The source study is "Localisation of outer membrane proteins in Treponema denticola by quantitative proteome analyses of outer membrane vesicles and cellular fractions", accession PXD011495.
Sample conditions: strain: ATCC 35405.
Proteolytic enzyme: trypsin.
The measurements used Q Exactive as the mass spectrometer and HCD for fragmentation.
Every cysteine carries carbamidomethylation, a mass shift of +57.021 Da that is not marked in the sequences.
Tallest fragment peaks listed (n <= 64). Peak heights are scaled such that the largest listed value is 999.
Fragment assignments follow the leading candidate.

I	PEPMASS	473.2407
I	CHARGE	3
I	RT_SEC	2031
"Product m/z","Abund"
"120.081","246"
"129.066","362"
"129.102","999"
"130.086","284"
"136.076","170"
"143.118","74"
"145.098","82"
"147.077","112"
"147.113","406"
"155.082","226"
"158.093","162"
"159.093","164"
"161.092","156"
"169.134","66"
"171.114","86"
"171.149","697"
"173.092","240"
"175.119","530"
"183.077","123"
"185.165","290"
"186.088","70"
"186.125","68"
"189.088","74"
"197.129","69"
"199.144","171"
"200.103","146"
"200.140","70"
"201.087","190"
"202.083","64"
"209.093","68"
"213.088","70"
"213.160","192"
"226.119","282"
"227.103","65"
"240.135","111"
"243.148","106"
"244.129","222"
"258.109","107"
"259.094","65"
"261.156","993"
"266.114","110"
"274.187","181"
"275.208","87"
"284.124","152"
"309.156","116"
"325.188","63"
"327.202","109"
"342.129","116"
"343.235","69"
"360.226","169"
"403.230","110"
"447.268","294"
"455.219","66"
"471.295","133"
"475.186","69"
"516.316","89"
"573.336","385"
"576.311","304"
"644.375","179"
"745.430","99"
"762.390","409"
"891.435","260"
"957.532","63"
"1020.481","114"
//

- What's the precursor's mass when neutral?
  That works out to 1416.700 Da: (m/z − 1.00728) × 3.

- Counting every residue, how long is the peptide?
  13 residues in total.

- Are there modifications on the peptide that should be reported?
  No.

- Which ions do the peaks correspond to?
  y1 = 175.12, y4 = 447.27, y5 = 576.31, y6 = 762.39, y7 = 891.44, y8 = 1020.48, b2 = 199.14, b4 = 327.20, y1-NH3 = 158.09, a2 = 171.15, int AGA = 200.10, int GAE = 258.11, W immonium = 159.09

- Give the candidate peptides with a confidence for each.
  VVAGAEEWESGKR
Match probability: 99%

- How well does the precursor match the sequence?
  Computed m/z 473.2405, giving +0.4 ppm error.

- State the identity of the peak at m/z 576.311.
  The m/z 576.311 peak is y5, meaning the last 5 residues (ESGKR), charge 1+.